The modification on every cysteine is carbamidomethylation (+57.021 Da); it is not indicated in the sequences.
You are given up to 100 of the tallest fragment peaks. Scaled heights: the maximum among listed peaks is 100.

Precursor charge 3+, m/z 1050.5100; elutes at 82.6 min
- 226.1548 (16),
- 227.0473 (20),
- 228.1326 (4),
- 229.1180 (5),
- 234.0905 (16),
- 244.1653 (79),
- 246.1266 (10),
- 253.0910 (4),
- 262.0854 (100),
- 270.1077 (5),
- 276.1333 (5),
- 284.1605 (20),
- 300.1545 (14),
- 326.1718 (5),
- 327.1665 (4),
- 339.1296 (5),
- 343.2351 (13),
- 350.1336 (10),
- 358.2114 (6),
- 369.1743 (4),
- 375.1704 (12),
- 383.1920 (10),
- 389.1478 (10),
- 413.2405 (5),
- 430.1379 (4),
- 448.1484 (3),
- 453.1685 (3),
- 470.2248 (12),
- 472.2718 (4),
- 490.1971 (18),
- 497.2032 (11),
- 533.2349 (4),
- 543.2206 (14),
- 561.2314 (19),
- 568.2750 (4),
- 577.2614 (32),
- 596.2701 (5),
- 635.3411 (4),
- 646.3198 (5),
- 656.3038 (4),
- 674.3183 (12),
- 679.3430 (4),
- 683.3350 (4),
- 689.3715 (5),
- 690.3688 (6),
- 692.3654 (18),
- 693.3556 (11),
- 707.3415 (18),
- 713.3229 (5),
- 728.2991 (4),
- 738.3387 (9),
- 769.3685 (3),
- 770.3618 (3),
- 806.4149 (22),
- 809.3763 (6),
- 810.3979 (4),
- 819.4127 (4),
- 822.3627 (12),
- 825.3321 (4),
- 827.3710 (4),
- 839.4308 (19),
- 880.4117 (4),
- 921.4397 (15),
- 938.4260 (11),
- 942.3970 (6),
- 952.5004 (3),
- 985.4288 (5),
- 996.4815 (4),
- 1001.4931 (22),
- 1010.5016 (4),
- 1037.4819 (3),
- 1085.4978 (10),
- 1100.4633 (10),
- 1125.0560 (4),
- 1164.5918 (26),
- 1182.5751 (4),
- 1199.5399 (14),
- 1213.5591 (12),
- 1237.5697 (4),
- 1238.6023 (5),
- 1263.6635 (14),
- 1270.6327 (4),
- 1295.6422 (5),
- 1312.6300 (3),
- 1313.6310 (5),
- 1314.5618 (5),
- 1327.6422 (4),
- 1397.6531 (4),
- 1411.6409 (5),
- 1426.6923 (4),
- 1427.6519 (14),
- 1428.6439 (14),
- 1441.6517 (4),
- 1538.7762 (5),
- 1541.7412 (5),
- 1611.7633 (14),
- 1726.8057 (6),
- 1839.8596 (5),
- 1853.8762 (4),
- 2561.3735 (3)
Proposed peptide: TCIDAILDGSIHDAEFQVDPIFGYEVPK, 99%
PTMs: only the fixed ones
Precursor error: +0.6 ppm
Intensity explained: 52%
Cleavages seen: 17 of 27
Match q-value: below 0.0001
From protein: phosphoenolpyruvate carboxykinase (ATP) (ptpepck, F1SXA3)
Protein positions: 530-557
Taxon: Phaeodactylum tricornutum
Precursor neutral mass: 3148.508 Da
Order taken from the database: T1-C2, L7-H12, A14-E15, F16-Q17, D19-P20, P27-K28
Labelled peaks: y2-H2O 226.1548, y4-NH3(2+) 228.1326, int(ID) 229.1180, a2 234.0905, y2 244.1653, int(HD) 253.0910, b2 262.0854, int(FQ) 276.1333, int(IDA) 300.1545, int(DPI) 326.1718, y3 343.2351, int(GYE) 350.1336, int(PIF) 358.2114, b3 375.1704, int(CID) 389.1478, int(IDAI) 413.2405, y4 472.2718, b4 490.1971, int(FGYE) 497.2032, a5 533.2349, b5-H2O 543.2206, b5 561.2314, y5 635.3411, a6 646.3198, b6-H2O 656.3038, b6 674.3183, y6 692.3654, int(PIFGYE) 707.3415, y7 839.4308, y8 952.5004, y10 1164.5918, y22(2+) 1238.6023, y11 1263.6635, b13 1411.6409, y13 1538.7762, y16 1853.8762

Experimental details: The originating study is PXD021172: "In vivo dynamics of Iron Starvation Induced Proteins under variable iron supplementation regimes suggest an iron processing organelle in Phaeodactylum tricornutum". Species of origin: Phaeodactylum tricornutum. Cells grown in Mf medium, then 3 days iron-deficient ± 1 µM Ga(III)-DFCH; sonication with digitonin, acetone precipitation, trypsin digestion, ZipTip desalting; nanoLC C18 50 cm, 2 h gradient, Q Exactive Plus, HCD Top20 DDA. Sample conditions: material: cells. Enzyme used for proteolysis: trypsin. Acquisition was done on Q Exactive Plus.